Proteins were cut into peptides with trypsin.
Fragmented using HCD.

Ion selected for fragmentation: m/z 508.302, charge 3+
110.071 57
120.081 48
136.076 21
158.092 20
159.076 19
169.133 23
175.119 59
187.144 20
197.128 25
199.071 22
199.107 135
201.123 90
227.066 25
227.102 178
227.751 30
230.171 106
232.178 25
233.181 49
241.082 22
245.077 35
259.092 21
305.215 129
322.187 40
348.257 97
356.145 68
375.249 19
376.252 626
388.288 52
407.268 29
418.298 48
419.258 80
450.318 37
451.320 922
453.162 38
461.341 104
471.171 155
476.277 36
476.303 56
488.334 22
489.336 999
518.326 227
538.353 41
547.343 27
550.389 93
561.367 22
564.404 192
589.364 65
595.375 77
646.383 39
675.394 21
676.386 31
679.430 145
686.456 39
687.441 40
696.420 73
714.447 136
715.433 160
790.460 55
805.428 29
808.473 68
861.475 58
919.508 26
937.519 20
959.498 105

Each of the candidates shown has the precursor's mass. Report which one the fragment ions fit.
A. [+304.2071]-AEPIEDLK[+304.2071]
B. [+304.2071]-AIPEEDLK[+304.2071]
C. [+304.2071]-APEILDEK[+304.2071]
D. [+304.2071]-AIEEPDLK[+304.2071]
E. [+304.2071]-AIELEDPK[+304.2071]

Candidate B. Matched b and y ions stand at 7 for A, 9 for B, 4 for C, 6 for D and 3 for E.

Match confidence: 0.99
What each peak is: internal PE-CO (199.11) | internal ED-H2O (227.07) | internal PE (227.10) | internal EE-H2O (241.08) | internal ED (245.08) | internal EE (259.09) | tag ion (305.22) | a1 (348.26) | internal PEE (356.15) | b1 (376.25) | y1 (451.32) | a2 (461.34) | internal PEED (471.17) | b2 (489.34) | y2 (564.40) | y3 (679.43) | a4 (687.44) | b4 (715.43) | y4-H2O (790.46) | y4 (808.47) | y5-H2O (919.51) | y5 (937.52) | b6 (959.50)